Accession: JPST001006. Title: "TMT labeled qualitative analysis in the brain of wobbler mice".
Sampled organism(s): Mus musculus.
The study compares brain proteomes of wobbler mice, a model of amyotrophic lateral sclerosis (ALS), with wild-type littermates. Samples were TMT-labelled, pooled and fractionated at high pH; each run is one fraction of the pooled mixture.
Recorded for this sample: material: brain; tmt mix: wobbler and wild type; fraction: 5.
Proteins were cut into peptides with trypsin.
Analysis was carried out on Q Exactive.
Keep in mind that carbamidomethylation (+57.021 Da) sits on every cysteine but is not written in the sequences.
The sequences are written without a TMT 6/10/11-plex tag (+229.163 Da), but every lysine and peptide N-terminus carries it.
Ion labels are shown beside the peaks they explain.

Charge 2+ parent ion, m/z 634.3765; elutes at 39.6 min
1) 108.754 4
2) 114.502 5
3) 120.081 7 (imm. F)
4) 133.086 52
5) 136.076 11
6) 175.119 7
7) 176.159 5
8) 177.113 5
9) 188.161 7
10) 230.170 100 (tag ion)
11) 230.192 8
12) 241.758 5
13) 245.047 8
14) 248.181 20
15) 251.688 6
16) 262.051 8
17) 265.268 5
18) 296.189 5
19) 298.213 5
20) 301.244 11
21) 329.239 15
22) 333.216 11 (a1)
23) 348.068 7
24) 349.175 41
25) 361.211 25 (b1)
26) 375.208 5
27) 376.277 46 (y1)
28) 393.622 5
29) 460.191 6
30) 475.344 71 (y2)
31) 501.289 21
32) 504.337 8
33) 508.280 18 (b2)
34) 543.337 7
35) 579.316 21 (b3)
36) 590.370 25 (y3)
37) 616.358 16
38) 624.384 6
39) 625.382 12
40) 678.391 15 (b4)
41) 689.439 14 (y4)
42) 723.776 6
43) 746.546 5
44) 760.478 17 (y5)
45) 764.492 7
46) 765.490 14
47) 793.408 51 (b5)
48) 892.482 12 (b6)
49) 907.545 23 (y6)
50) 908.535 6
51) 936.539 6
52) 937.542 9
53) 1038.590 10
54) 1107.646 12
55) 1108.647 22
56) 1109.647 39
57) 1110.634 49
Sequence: MFAVDVK (99%)
Mods: only the fixed ones; Chemical formula: C53[13C]8H100N10[15N]2O14S; Share of listed intensity explained: 47%; Bonds covered: 6 of 6; Taxon: Mus musculus; Observed mass: 1266.738 Da